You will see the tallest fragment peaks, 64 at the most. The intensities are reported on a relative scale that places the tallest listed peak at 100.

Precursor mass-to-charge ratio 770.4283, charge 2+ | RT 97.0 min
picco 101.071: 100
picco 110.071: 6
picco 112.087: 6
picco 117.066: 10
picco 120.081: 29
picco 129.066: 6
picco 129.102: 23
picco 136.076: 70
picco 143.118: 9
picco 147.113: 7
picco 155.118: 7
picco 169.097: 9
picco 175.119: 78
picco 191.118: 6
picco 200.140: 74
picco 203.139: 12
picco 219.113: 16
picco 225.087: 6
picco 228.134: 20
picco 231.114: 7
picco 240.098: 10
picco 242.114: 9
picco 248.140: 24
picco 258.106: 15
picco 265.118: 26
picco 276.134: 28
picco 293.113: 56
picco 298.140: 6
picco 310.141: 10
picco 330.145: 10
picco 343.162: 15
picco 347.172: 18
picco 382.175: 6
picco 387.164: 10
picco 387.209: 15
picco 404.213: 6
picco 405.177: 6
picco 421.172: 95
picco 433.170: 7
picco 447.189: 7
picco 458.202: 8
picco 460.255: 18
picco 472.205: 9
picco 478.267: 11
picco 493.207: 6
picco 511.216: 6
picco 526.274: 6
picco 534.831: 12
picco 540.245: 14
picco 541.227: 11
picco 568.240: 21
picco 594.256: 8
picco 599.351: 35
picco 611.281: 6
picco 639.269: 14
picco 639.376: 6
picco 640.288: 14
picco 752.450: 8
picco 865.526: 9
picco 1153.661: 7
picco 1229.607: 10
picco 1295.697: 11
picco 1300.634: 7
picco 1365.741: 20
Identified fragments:
ion	m/z
y1	175.119
y9²⁺	534.831
y10²⁺	599.351
b1	129.066
b2	228.134
b3	343.162
b4	472.205
b10	1153.661
b12	1365.741
y4-NH3	526.274
y7-NH3	865.526
y11-NH3	1295.697
b5-H2O	541.227
b6-H2O	640.288
a1	101.071
a2	200.140
immonium R-NH3	112.087
Proposed peptide: (+57.02)-AVDESVLLLRPDR
ID confidence: 0.80

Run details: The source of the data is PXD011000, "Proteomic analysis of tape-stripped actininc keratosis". The analysed material came from Homo sapiens. The sample: material: skin stratum corneum (tape strip); clinical group: actinic keratosis lesion. Proteolysis: trypsin. Fragmentation by HCD; spectra measured on Q Exactive.